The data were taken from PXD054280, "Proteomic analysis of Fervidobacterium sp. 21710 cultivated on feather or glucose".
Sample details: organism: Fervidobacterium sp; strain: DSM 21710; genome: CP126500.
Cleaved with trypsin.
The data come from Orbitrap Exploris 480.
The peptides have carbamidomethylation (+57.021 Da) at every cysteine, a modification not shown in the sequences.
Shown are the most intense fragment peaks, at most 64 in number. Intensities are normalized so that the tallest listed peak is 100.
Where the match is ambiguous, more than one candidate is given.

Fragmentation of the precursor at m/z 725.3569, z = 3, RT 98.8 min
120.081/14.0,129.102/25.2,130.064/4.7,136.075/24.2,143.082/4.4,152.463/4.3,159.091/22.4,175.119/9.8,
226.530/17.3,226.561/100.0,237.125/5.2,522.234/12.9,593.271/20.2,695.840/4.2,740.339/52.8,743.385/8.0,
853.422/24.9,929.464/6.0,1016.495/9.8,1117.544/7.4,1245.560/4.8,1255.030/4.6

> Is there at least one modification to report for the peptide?
Modifications to report: none.

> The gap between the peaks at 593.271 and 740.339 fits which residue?
The distance between the peaks is 147.068, which fits the residue mass of phenylalanine (F), 147.068.

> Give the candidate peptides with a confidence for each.
1. SMKPLWWGATYIFASMER	0.99

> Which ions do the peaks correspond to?
y6 = 740.339; y7 = 853.422; immonium Y = 136.075; immonium W = 159.091; y5 = 593.271; immonium F = 120.081; y4 = 522.234; y8 = 1016.495; y1 = 175.119; b6 = 743.385; y9 = 1117.544; b7 = 929.464